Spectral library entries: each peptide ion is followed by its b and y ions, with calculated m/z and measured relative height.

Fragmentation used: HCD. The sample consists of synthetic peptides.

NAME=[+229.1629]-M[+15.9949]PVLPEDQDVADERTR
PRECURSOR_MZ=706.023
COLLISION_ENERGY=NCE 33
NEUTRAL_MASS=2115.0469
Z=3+
175.12,132 = y(1)
216.64,263 = y(3)++
276.17,53 = y(2)
281.16,1000 = y(4)++
338.67,53 = y(5)++
374.19,53 = y(6)++
377.21,290 = b(1)
423.73,869 = y(7)++
432.27,26 = y(3)
481.24,53 = y(8)++
545.27,631 = y(9)++
561.31,105 = y(4)
573.33,79 = b(3)
602.78,184 = y(10)++
676.34,105 = y(5)
686.41,290 = b(4)
715.83,158 = y(12)++
747.37,53 = y(6)
772.37,26 = y(13)++
846.44,53 = y(7)
870.43,290 = y(15)++
1027.53,53 = b(7)

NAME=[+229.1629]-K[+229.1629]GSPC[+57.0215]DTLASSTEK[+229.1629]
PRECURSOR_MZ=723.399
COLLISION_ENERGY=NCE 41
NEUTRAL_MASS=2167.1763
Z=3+
294.22,20 = b(1)++
322.73,30 = b(2)++
366.24,120 = b(3)++
376.28,200 = y(1)
494.79,60 = b(5)++
505.32,120 = y(2)
552.30,1000 = b(6)++
587.43,50 = b(1)
602.82,310 = b(7)++
606.37,100 = y(3)
644.45,30 = b(2)
659.37,100 = b(8)++
693.40,120 = y(4)
694.88,50 = b(9)++
731.48,50 = b(3)
738.40,10 = b(10)++
780.43,200 = y(5)
851.47,180 = y(6)
964.55,40 = y(7)
1065.60,30 = y(8)
1103.59,90 = b(6)
1180.63,10 = y(9)
1204.64,20 = b(7)

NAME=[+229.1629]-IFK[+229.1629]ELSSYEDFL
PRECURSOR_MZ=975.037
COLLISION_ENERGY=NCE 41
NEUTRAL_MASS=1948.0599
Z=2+
132.10,46 = y(1)
279.17,218 = y(2)
343.25,782 = b(1)
490.32,391 = b(2)
588.87,862 = b(6)++
632.39,713 = b(7)++
713.92,195 = b(8)++
778.44,368 = b(9)++
835.96,1000 = b(10)++
847.58,126 = b(3)
976.62,287 = b(4)
1089.71,103 = b(5)
1176.74,92 = b(6)

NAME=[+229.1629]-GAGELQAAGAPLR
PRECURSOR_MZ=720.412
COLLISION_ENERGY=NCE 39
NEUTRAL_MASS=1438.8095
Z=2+
175.12,963 = y(1)
287.19,427 = b(1)
288.20,49 = y(2)
358.23,293 = b(2)
385.26,402 = y(3)
415.25,195 = b(3)
456.29,134 = y(4)
513.31,159 = y(5)
544.29,1000 = b(4)
584.35,183 = y(6)
655.39,232 = y(7)
657.38,439 = b(5)
783.45,159 = y(8)
785.44,463 = b(6)
856.47,281 = b(7)
896.53,293 = y(9)
927.51,195 = b(8)
984.53,329 = b(9)
1025.57,49 = y(10)
1055.57,256 = b(10)
1082.60,159 = y(11)
1153.63,98 = y(12)
1265.71,85 = b(12)

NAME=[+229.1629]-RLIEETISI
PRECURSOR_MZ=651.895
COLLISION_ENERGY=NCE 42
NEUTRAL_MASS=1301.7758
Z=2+
132.10,340 = y(1)
219.13,570 = y(2)
371.24,370 = b(4)++
386.27,150 = b(1)
435.77,1000 = b(5)++
486.29,780 = b(6)++
499.36,50 = b(2)
542.83,130 = b(7)++
586.35,80 = b(8)++
612.44,60 = b(3)
741.48,160 = b(4)
870.52,330 = b(5)
971.57,270 = b(6)
1084.66,20 = b(7)
1171.69,10 = b(8)

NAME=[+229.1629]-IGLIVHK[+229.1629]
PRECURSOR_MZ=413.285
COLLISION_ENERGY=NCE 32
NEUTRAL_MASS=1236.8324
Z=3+
257.17,630 = y(2)++
306.71,90 = y(3)++
343.25,30 = b(1)
376.28,500 = y(1)
400.28,150 = b(2)
448.30,10 = y(6)++
513.36,1000 = b(3)
612.40,140 = y(3)
626.44,570 = b(4)
725.51,190 = b(5)

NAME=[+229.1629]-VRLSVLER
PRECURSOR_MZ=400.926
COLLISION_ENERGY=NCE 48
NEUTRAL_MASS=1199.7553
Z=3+
175.12,1000 = y(1)
243.17,170 = b(2)++
299.72,40 = b(3)++
304.16,140 = y(2)
329.24,520 = b(1)
343.23,170 = b(4)++
392.77,40 = b(5)++
417.25,240 = y(3)
449.31,10 = b(6)++
485.34,20 = b(2)
516.31,100 = y(4)
603.35,150 = y(5)
685.46,30 = b(4)
716.43,80 = y(6)
784.52,10 = b(5)

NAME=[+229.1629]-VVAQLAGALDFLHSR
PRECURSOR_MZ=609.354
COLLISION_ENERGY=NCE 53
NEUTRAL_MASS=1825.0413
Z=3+
175.12,190 = y(1)
262.15,140 = y(2)
329.24,770 = b(1)
330.18,10 = y(5)++
399.21,130 = y(3)
428.31,1000 = b(2)
499.34,890 = b(3)
512.29,70 = y(4)
627.40,720 = b(4)
659.36,150 = y(5)
740.49,70 = b(5)
774.39,50 = y(6)
811.52,20 = b(6)
868.55,10 = b(7)
887.47,20 = y(7)
1015.53,20 = y(9)

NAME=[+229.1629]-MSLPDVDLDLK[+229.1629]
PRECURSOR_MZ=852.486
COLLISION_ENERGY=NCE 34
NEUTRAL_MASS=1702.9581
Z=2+
361.21,400 = b(1)
376.28,360 = y(1)
448.24,640 = b(2)
489.36,1000 = y(2)
561.33,770 = b(3)
572.33,30 = y(8)++
604.39,120 = y(3)
628.87,10 = y(9)++
658.38,10 = b(4)
717.47,290 = y(4)
773.41,270 = b(5)
832.50,90 = y(5)
872.47,60 = b(6)
931.57,160 = y(6)
987.50,170 = b(7)
1046.59,20 = y(7)
1100.59,20 = b(8)
1143.65,340 = y(8)
1215.61,150 = b(9)
1256.73,30 = y(9)
1328.70,20 = b(10)
1343.76,50 = y(10)

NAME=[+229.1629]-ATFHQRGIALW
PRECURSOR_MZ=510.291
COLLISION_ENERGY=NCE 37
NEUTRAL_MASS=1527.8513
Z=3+
205.10,250 = y(1)
301.21,50 = b(1)
318.18,50 = y(2)
343.69,20 = b(4)++
402.26,90 = b(2)
407.72,40 = b(5)++
485.77,120 = b(6)++
514.29,260 = b(7)++
549.32,140 = b(3)
570.83,740 = b(8)++
606.35,1000 = b(9)++
662.89,130 = b(10)++
686.38,70 = b(4)
715.42,10 = y(6)
814.44,20 = b(5)
843.48,30 = y(7)
1027.56,30 = b(7)
1140.65,40 = b(8)
1211.68,20 = b(9)

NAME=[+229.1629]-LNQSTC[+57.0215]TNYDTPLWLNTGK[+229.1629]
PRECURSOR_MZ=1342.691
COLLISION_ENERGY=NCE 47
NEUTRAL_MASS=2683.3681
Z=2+
343.25,1000 = b(1)
376.28,380 = y(1)
433.30,460 = y(2)
457.30,960 = b(2)
534.34,310 = y(3)
585.36,640 = b(3)
648.39,310 = y(4)
672.39,400 = b(4)
761.47,160 = y(5)
773.44,230 = b(5)
933.47,170 = b(6)
947.55,100 = y(6)
1034.51,80 = b(7)
1148.56,100 = b(8)
1426.65,60 = b(10)

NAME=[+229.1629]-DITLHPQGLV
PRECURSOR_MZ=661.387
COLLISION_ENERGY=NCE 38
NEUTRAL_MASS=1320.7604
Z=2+
118.09,10 = y(1)
231.17,20 = y(2)
345.20,140 = b(1)
405.24,360 = b(5)++
416.25,30 = y(4)
453.77,50 = b(6)++
458.28,150 = b(2)
513.30,260 = y(5)
517.80,210 = b(7)++
546.31,260 = b(8)++
559.33,590 = b(3)
602.85,60 = b(9)++
650.36,10 = y(6)
672.41,1000 = b(4)
809.47,420 = b(5)

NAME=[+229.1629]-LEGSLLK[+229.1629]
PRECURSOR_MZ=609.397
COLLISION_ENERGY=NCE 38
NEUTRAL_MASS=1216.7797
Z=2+
343.25,980 = b(1)
376.28,1000 = y(1)
472.30,600 = b(2)
489.36,440 = y(2)
529.32,160 = b(3)
602.44,180 = y(3)
616.35,410 = b(4)
689.48,100 = y(4)
729.43,350 = b(5)
746.50,370 = y(5)
842.52,230 = b(6)
875.54,320 = y(6)